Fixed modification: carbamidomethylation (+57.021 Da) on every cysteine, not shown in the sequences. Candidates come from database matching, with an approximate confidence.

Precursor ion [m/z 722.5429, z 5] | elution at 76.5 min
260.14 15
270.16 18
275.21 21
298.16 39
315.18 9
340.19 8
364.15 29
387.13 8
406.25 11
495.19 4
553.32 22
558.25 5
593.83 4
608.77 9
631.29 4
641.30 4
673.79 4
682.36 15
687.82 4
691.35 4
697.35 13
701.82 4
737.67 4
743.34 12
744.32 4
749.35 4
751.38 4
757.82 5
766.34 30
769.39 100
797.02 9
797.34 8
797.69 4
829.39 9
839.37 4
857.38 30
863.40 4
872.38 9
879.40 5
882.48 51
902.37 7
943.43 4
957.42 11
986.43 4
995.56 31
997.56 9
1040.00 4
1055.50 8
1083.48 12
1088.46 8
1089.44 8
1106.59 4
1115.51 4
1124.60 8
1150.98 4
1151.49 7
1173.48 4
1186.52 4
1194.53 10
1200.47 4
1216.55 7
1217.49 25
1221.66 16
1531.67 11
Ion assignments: 275.21 y2+; 406.25 y3+; 553.32 y4+; 682.36 y5+; 769.39 y6+; 882.48 y7+; 995.56 y8+; 1124.60 y9+; 1221.66 y10+; 691.35 y11++; 315.18 b2+; 260.14 b4++; 1115.51 b9+; 558.25 b9++; 1216.55 b10+; 608.77 b10++; 701.82 b11++; 1531.67 b12+; 766.34 b12++; 879.40 b14++; 943.43 b15++; 743.34 b18+++; 1194.53 b19++; 751.38 y6-H2O+; 1106.59 y9-H2O+; 298.16 b2-NH3+; 757.82 b12-NH3++; 340.19 internal PEL; 364.15 internal FSE; 387.13 internal CPE; 495.19 internal SEFM; 697.35 internal PEKNLD
First choice: WKGFSEEHNTWEPEKNLDCPELISEFMKK 99%
Modified residues: only the fixed ones; Calculated monoisotopic mass: 3607.6752 Da; Protein's organism: Homo sapiens; Measured neutral mass: 3607.678 Da

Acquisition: The sample was obtained from Homo sapiens. Sample conditions: material: cultured colon cancer cells; method: Q Exactive LC-MS/MS. Enzyme: trypsin. Fragmentation: HCD.